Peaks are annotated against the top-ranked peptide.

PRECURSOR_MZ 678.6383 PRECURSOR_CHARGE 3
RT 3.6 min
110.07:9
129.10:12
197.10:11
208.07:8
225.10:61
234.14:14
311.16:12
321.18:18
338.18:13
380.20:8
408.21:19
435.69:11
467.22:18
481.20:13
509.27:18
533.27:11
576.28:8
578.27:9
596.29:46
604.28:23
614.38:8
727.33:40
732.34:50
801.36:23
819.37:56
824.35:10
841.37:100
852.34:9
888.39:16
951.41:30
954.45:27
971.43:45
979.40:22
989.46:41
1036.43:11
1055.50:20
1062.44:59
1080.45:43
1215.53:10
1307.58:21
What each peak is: {"110.07": "immonium H", "129.10": "y1-H2O", "197.10": "a2", "225.10": "b2", "234.14": "y2", "321.18": "y3", "338.18": "b3", "467.22": "b4", "481.20": "b8-H2O^2+", "576.28": "a5", "578.27": "y6-H2O", "596.29": "y6", "604.28": "b5", "727.33": "y7", "732.34": "b6", "801.36": "b7-H2O", "819.37": "b7", "824.35": "y8-NH3", "841.37": "y8", "951.41": "a8", "954.45": "y9", "979.40": "b8", "1055.50": "y10", "1062.44": "b9-H2O", "1080.45": "b9", "1215.53": "y11", "1307.58": "b11"}
Best match: SHLEHQSC(cam)TINMTSSSSK
Estimated probability: 99%
Other candidates: none found
Mods: carbamidomethylation on C8
Formula: C80H132N26O32S2
Error: -0.6 ppm
Intensity explained: 78%
Backbone bonds with an ion: 13 of 17
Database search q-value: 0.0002
Precursor neutral mass: 2032.893 Da
Order taken from the database: S1-H2, T13-S15, S17-K18

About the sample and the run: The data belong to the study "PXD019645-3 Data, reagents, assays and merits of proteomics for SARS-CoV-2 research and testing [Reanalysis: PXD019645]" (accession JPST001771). Sample conditions: material: cells. The proteins had been digested by trypsin. Run on Orbitrap Fusion Lumos.